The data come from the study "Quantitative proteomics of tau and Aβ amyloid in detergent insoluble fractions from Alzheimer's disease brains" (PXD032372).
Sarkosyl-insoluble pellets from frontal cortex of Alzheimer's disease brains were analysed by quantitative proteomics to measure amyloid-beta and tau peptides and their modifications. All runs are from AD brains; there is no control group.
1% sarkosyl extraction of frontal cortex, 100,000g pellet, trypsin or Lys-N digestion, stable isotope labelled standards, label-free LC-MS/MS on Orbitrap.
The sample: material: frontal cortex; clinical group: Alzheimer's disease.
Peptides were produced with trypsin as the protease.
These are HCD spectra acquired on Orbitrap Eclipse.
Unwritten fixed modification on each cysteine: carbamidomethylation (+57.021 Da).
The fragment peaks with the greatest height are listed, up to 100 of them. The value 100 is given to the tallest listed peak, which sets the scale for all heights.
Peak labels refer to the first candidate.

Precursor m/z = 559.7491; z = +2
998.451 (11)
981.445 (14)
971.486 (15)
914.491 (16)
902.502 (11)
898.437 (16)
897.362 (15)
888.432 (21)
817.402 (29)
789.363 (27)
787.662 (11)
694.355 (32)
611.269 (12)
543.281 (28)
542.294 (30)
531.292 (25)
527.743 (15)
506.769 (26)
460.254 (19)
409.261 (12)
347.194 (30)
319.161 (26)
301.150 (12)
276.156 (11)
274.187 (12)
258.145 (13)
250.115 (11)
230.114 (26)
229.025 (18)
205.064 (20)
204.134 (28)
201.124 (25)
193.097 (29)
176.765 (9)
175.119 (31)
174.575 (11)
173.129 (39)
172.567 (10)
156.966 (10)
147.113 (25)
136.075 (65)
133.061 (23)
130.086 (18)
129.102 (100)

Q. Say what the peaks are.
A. 136.08 (immonium Y) | 175.12 (y1) | 205.06 (b2) | 274.19 (y2) | 460.25 (y4) | 531.29 (y5) | 694.36 (y6)

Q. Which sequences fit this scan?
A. M(ox)GGYYAGEVR, probability 99%

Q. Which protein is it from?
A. Apical junction component 1 homolog (AJM1, C9J069), residues 323 to 332.

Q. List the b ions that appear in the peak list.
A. b2.

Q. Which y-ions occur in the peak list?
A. y1, y2, y4, y5 and y6.

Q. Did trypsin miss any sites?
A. Zero missed sites.